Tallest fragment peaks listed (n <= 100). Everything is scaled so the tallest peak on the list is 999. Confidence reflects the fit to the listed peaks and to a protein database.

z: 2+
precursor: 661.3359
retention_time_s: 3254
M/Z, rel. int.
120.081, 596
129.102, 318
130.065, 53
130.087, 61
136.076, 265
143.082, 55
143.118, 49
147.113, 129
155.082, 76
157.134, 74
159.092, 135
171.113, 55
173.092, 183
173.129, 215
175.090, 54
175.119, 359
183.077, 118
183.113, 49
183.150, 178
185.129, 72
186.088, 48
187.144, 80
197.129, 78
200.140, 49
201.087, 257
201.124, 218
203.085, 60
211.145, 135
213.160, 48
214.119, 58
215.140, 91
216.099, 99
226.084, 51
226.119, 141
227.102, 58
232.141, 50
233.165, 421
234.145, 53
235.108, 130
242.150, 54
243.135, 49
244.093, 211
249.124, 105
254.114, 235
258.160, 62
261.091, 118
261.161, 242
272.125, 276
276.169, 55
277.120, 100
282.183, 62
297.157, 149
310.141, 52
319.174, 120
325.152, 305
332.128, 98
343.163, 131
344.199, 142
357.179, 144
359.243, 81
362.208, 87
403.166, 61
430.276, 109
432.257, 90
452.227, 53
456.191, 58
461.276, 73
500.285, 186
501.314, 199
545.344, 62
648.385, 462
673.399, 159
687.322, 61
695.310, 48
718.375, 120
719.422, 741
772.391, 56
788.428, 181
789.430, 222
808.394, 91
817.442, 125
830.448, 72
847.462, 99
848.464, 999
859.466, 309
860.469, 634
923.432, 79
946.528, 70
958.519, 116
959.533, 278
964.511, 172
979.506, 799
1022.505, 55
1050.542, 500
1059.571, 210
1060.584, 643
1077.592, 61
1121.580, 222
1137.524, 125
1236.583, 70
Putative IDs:
  EAAAMEAFAAALR, near certain, 99%
Chemical formula: C57H92N16O18S
Precursor mass error: +5.8 ppm
Share of listed intensity explained: 41%
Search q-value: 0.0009
Order taken from the database: E1-A2, A11-L12
Interpreted peaks: imm(F) 120.081, a2 173.092, y1 175.119, b2-H2O 183.077, b2 201.087, int. AAA 214.119, b3-H2O 254.114, b3 272.125, b4-H2O 325.152, int. AME 332.128, b4 343.163, y3 359.243, int. AAME 403.166, y4 430.276, b5-H2O 456.191, y5 501.314, y6 648.385, y7 719.422, y8-H2O 830.448, y8 848.464, y9 979.506, y10 1050.542, y11 1121.580
Another precursor seems to contribute: FLTVADQLLSGR (2+), giving y2 232.141, b2 261.161, y3 319.174, b3 362.208, y4 432.257, b4 461.276, y5 545.344, y6 673.399, y7 788.428, y8 859.466

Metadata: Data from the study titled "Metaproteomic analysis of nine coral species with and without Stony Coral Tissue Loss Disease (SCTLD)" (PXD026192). Sample conditions: organism: Pseudodiploria clivosa; material: coral nubbin (tissue with skeleton). Protease for the digest: trypsin. Recorded on Orbitrap Fusion Lumos.